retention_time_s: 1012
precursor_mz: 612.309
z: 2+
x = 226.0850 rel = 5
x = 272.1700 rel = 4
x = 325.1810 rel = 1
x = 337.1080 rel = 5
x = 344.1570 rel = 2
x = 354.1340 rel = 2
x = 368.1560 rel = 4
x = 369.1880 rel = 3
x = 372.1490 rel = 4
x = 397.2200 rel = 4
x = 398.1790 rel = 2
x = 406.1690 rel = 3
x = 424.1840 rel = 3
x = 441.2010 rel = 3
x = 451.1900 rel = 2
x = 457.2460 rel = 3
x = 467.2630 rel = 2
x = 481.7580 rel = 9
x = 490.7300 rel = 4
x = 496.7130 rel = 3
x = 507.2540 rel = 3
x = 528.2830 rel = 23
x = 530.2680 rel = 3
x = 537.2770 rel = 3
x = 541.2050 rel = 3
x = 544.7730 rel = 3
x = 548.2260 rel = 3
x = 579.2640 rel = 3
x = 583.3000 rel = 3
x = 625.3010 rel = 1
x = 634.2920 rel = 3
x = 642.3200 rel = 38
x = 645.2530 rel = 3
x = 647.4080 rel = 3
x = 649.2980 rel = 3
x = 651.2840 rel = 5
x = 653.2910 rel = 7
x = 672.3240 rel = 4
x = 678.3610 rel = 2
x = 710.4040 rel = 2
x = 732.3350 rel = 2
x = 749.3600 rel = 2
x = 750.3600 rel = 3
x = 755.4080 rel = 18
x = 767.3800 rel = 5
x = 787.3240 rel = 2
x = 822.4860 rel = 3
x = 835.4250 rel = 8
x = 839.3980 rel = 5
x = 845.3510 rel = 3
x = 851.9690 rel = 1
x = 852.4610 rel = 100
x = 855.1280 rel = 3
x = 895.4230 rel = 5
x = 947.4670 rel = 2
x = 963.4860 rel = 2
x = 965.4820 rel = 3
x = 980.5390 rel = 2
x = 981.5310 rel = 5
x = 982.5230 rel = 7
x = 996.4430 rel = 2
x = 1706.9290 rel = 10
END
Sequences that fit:
#1 ENQPLNAANPR	99%
Elemental formula: C50H82N18O18
Intensity explained: 57%
Measured neutral mass: 1222.603 Da
Residues the ladder does not order: E1-Q3, A8-N9, P10-R11
Explained peaks: b2-H2O+ = 226.09 | y2+ = 272.17 | a3+ = 344.16 | b3-H2O+ = 354.13 | y3-NH3+ = 369.19 | b3+ = 372.15 | b4-H2O+ = 451.19 | y4+ = 457.25 | y5+ = 528.28 | y6-NH3+ = 625.30 | y6+ = 642.32 | b7-H2O+ = 749.36 | y7+ = 755.41 | y8-NH3+ = 835.43 | y8+ = 852.46 | y9-NH3+ = 963.49

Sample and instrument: The protease here was trypsin. MS/MS acquired on timsTOF Pro.